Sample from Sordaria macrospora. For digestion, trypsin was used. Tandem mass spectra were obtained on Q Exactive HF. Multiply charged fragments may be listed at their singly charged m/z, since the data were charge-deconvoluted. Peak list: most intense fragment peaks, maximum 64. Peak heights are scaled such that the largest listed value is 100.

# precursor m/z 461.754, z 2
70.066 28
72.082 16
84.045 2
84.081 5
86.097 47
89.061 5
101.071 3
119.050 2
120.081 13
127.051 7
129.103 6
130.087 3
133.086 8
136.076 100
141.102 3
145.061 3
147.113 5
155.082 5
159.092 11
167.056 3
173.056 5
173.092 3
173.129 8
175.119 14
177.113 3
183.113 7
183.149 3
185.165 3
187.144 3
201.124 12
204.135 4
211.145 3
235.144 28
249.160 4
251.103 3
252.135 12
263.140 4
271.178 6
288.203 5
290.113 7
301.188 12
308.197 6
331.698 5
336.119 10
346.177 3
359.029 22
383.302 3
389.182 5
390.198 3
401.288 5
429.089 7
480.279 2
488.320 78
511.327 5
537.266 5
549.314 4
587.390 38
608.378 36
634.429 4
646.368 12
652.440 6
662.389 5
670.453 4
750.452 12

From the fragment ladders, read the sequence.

In neutral form, the 2+ precursor at m/z 461.754 has a mass of 921.493 Da.

For the y series, read from the C-terminus and start from water plus a proton (19.018):
y1 175.119: +156.101 = R
y2 288.203: +113.084 = L/I
y3 401.288: +113.085 = L/I
y4 488.320: +87.032 = S
y5 587.390: +99.070 = V
y6 750.452: +163.062 = Y
The gap from the last y ion to the whole peptide (MH+) is 172.05, which corresponds to a gap consistent with D + G

The b series is read from the N-terminus and starts from a proton (1.007):
b2 173.056: +172.049 = a gap consistent with D + G
b3 336.119: +163.063 = Y

So far the sequence reads [gap 172.049]YVSLLR, with masses in place of the unread parts. L is written for L/I.

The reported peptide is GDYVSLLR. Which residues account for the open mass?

GD weighs 172.048, for the gap of 172.049.
Calculated mass 921.492 Da; observed 921.493 Da.

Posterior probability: 0.99
Interpreted peaks: {"y1": 175.119, "y2": 288.203, "y3": 401.288, "y4": 488.320, "y5": 587.390, "y6": 750.452, "b2": 173.056, "b3": 336.119, "y2-NH3": 271.178, "a2": 145.061, "SL-CO internal": 173.129, "SL-H2O internal": 183.113, "SL internal": 201.124, "YV-CO internal": 235.144, "YV internal": 263.140, "immonium V": 72.082, "immonium L/I": 86.097, "immonium Y": 136.076}